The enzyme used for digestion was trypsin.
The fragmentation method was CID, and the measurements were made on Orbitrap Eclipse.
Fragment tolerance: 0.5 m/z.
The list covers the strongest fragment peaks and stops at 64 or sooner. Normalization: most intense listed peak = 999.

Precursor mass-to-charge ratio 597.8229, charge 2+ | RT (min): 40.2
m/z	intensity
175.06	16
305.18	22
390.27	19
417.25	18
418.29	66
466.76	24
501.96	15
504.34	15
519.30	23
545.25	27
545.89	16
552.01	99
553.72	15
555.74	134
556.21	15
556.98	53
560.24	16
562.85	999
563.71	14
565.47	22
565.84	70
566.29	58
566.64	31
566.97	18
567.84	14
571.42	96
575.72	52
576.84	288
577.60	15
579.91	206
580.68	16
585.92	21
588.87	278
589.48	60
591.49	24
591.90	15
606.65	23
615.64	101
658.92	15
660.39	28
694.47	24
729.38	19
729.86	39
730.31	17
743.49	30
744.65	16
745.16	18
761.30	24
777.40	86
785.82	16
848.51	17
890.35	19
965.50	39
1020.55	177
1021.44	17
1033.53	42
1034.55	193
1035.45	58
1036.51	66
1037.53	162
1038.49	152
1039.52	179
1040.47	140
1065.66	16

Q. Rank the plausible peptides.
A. [TMTpro]-LGNATSGDR
Posterior probability: 0.99

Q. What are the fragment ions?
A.
y8	777.40
b1	418.29
b3	589.48
b4	660.39
b6	848.51
b8	1020.55
b3-H2O	571.42
b5-H2O	743.49
p-H2O^2+	588.87
b5-H2O M+1	744.65
b8 M+1	1021.44

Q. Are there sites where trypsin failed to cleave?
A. Count: 0.

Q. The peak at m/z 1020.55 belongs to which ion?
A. Ion b8 is the peak at m/z 1020.55: the first 8 residues (LGNATSGD), charge 1+.